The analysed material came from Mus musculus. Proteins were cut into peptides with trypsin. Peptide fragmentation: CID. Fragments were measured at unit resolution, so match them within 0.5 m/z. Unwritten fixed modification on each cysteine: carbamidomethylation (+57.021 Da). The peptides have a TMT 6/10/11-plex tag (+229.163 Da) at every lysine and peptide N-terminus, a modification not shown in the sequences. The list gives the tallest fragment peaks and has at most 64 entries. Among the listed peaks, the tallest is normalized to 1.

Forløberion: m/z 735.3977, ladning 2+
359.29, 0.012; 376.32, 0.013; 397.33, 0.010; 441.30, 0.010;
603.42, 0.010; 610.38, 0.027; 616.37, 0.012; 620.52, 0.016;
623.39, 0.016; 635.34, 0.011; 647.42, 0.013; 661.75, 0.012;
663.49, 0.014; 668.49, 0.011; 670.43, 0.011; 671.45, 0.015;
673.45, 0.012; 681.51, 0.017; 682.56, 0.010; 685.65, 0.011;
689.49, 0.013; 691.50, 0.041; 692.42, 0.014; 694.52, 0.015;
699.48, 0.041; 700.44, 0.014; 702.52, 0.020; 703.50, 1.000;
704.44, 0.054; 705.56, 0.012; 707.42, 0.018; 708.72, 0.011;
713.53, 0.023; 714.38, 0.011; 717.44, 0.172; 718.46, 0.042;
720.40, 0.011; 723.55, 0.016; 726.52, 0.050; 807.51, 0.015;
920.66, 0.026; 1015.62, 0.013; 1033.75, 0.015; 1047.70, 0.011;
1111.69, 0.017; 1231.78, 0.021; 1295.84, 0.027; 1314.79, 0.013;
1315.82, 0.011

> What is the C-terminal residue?
Arginine, written R.

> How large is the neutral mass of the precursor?
1468.781 Da, i.e. (m/z − 1.00728) × 2.

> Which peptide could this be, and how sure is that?
ETYLAILM(ox)DR (secure, 99%)

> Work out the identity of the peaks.
717.44	y6-NH3
726.52	parent-H2O 2+
1295.84	b9
920.66	b6

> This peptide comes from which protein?
Succinate--CoA ligase [GDP-forming] subunit beta, mitochondrial (Suclg2, Q9Z2I8), residues 152 to 161.

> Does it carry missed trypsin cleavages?
None present.